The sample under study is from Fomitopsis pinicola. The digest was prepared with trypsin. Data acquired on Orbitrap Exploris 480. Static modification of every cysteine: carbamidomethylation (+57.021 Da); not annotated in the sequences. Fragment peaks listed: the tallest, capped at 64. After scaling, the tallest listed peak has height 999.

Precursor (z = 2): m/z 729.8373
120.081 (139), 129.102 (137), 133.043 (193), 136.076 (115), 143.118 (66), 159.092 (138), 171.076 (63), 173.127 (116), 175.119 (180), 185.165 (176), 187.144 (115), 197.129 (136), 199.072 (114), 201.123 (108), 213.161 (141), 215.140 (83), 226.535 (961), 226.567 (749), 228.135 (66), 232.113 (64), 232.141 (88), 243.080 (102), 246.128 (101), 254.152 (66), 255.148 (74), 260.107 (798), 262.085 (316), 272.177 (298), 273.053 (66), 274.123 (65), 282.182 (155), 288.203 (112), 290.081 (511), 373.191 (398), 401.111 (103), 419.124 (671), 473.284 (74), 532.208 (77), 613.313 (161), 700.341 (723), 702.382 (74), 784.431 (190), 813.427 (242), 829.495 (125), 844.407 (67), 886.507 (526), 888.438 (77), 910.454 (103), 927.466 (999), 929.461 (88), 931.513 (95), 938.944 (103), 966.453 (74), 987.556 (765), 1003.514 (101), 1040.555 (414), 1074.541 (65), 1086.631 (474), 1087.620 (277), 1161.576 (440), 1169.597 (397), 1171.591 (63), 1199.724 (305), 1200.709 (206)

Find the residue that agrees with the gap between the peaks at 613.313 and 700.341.
The spacing of 87.028 matches serine (S), whose residue mass is 87.032.

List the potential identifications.
CEEINISGSFFR - almost certain, 99%

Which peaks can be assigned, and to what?
120.081 (Imm-F), 133.043 (a1), 175.119 (y1), 262.085 (a2), 290.081 (b2), 401.111 (b3-H2O), 419.124 (b3), 532.208 (b4), 613.313 (y5), 700.341 (y6), 813.427 (y7), 927.466 (y8), 1040.555 (y9), 1169.597 (y10)
Likely interfering peptide: VCIVTGVGSLAGIGR, 2+, precursor 729.91. Ions: 232.141 (y2), 260.107 (b2), 373.191 (b3), 473.284 (y5), 829.495 (y9), 886.507 (y10), 987.556 (y11), 1086.631 (y12)